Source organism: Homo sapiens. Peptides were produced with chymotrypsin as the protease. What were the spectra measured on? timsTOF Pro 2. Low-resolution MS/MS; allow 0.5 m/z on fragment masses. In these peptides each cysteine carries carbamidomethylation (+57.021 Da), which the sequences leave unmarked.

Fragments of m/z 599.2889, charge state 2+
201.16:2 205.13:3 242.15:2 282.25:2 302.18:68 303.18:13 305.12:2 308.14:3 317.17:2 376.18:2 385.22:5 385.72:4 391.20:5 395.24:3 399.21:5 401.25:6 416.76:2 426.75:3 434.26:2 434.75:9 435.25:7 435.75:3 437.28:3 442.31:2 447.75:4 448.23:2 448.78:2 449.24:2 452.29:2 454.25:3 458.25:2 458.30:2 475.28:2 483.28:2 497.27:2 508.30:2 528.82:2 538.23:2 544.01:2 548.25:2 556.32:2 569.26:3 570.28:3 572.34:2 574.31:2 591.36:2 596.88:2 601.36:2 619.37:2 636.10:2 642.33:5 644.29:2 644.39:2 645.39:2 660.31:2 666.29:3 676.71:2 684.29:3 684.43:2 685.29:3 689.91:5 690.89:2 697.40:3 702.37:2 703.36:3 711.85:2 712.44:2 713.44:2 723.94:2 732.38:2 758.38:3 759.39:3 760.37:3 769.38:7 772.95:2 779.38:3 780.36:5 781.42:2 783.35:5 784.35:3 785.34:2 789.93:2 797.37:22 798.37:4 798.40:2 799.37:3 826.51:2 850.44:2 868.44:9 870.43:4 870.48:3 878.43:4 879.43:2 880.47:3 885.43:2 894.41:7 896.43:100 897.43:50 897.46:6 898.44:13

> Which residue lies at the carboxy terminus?
That is tryptophan (W).

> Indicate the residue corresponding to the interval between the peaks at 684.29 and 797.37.
The residue mass of leucine or isoleucine (L/I) is 113.08, which matches the gap of 113.08.

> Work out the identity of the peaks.
205.13 = y1, 302.18 = y2, 308.14 = b3-18, 401.25 = y3, 454.25 = b4, 569.26 = b5, 666.29 = b6-18, 684.29 = b6, 779.38 = b7-18, 780.36 = b7-17, 781.42 = b7-17 isotope, 797.37 = b7, 798.37 = b7 isotope, 868.44 = a8, 878.43 = b8-18, 896.43 = b8, 897.43 = b8 isotope

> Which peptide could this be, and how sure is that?
HGMKDDIVPW
Estimated confidence: near certain, 99%